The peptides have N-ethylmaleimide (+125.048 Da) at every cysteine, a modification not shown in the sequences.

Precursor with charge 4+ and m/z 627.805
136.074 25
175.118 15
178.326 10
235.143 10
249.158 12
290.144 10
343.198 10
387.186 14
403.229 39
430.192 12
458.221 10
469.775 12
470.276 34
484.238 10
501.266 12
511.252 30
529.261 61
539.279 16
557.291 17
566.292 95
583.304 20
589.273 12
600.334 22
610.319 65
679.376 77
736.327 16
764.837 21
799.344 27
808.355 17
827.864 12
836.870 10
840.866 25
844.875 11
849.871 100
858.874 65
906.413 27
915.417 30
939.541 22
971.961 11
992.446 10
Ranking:
* VYDNHVVREDEN[+0.9840]GSTILYIDR (about even)
* VYDN[+0.9840]HVVREDENGSTILYIDR (less likely)
Too few site-determining ions to place the modification firmly.
Observed mass: 2507.191 Da
Fragment annotation (best match): y1 175.118, y2 290.144, y3 403.229, y4 566.292, y5 679.376, b12 2+ 736.327, b13 2+ 764.837, b14 2+ 808.355, b15 2+ 858.874, b16 2+ 915.417, b17 2+ 971.961, b14-H2O 2+ 799.344, b15-H2O 2+ 849.871, b16-H2O 2+ 906.413, a2 235.143, Imm-Y 136.074

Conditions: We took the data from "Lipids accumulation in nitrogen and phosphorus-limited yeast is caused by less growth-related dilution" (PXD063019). The study's record names Yarrowia lipolytica and Rhodotorula toruloides. The sample: strain: IFO0880; material: cells; method: label-free data-dependent acquisition, Orbitrap Fusion Lumos. The protease used was trypsin. The fragments were produced by HCD.